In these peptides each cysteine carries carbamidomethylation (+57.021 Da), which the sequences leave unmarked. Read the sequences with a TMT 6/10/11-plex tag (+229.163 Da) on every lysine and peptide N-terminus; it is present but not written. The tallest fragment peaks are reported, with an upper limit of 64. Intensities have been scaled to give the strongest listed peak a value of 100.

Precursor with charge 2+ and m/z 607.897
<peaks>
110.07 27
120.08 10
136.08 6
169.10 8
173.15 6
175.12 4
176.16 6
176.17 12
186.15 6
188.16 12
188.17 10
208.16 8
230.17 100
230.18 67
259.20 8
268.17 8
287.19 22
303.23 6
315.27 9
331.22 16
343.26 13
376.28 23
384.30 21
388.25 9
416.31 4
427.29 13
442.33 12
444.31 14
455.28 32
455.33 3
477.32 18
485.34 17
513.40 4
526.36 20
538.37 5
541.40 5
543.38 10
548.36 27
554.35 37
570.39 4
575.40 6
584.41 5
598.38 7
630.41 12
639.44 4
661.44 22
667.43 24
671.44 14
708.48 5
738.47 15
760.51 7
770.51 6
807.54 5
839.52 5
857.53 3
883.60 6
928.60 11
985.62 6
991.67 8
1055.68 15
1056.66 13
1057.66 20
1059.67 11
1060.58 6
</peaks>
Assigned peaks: [(376.28, "y1"), (477.32, "y2"), (548.36, "y3"), (661.44, "y4"), (331.22, "y4++"), (760.51, "y5"), (928.60, "y7"), (287.19, "b1"), (455.28, "b3"), (554.35, "b4"), (667.43, "b5"), (738.47, "b6"), (839.52, "b7"), (259.20, "a1"), (427.29, "a3"), (526.36, "a4"), (639.44, "a5"), (268.17, "internal-PAV"), (230.17, "tag ion")]
Leading candidate: GPAVLATK
Assignment confidence: confident
Mods: only the fixed ones
Theoretical neutral mass: 1213.7800 Da
Explained intensity: 47%
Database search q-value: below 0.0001
Protein: Unconventional myosin-VI (MYO6, Q9UM54)
Organism: Homo sapiens
Precursor neutral mass: 1213.779 Da

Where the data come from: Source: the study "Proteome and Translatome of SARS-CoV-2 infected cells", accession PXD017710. Organism: Homo sapiens. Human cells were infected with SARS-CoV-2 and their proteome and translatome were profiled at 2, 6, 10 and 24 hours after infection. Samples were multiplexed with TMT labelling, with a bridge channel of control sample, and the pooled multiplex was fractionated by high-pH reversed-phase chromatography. Experimental condition: run type: fraction series; material: cells; fraction: 7. The peptides result from digestion with trypsin. Precursors were fragmented using HCD; instrument: Q Exactive HF.